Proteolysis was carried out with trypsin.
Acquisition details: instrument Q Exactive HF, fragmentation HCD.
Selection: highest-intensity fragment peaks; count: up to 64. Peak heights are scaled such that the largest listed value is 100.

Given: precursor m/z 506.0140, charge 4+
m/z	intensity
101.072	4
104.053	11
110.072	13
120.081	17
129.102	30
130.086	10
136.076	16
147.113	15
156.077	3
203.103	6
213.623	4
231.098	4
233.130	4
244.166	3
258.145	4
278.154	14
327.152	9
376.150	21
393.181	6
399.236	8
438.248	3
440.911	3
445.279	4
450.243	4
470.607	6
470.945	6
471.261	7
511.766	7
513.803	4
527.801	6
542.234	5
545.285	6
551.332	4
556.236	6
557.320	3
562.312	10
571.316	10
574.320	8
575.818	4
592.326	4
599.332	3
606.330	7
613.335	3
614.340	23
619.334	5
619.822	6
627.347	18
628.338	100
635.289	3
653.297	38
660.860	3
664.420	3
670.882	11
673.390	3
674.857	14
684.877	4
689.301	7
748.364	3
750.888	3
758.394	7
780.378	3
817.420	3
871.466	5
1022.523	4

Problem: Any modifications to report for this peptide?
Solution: None to report.

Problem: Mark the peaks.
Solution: 147.113 [y(1) +K]; 278.154 [y(2) +M]; 393.181 [y(3) +D]; 653.297 [y(5) +PY]; 327.152 [y(5)++]; 471.261 [b(8)++]; 527.801 [b(9)++ +I]; 571.316 [b(10)++ +S]; 628.338 [b(11)++ +N]; 684.877 [b(12)++ +I]; 129.102 [y(1)-H2O]; 130.086 [y(1)-NH3]; 376.150 [y(3)-NH3]; 635.289 [y(5)-H2O]; 748.364 [y(6)-H2O]; 562.312 [b(10)-H2O++]; 619.334 [b(11)-H2O++]; 619.822 [b(11)-NH3++]; 104.053 [imm(M)]; 120.081 [imm(F)]; 136.076 [imm(Y)]

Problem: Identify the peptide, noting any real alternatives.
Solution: GPNRNRVFISNIPYDMK
Reliability: 99%
Close rivals: none found
Likely also present: REIIDMIKPDHVEGIQK (4+), giving 399.236 [b(3)]; 445.279 [y(4)]; 574.320 [y(5)]; 627.347 [b(5)]; 673.390 [y(6)]; 871.466 [b(7)]; 1022.523 [y(9)]